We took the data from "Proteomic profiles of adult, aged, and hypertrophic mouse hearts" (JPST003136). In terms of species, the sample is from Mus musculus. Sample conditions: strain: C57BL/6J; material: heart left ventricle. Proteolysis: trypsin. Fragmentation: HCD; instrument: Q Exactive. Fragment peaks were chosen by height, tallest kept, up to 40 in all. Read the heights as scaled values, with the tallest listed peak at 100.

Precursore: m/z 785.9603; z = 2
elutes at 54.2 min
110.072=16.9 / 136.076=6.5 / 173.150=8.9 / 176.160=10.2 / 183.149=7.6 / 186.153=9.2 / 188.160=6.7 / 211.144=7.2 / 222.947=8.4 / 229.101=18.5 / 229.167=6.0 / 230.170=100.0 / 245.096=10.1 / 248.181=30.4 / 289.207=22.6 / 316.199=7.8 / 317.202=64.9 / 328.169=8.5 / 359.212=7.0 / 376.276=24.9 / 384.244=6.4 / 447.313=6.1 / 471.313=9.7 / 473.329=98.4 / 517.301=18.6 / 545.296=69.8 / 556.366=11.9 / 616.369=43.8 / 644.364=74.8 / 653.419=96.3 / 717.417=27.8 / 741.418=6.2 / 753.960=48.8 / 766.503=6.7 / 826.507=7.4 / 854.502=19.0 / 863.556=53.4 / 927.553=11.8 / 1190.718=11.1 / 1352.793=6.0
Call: [TMT6plex]-SPMVPLPM[Oxidation]PK[TMT6plex] - confident, 99%
Modifications: a TMT 6/10/11-plex tag on the N-terminus, oxidation on M8 and a TMT 6/10/11-plex tag on K10 | Chemical formula: C66[13C]8H125N13[15N]2O17S2 | Cleavages seen: 7 of 9 | Protein: Carnitine O-acetyltransferase (Crat, P47934) | Protein positions: 370-379 | Protein's organism: Mus musculus | Measured neutral mass: 1569.906 Da
Peak identities:
tag ion: 230.170
y2: 473.329
y4-64: 653.419
b4: 644.364
b3: 545.296
b1: 317.202
y6-64: 863.556
parent-64^2+: 753.960
a4: 616.369
y4: 717.417
y1: 376.276
a1: 289.207
b6: 854.502
a3: 517.301
PM internal: 229.101
y3-64: 556.366
y6: 927.553
y9-64: 1190.718
PM[Oxidation] internal: 245.096
PMV internal: 328.169
PL-28 internal: 183.149
a6: 826.507
PL internal: 211.144
y5-64: 766.503
b5: 741.418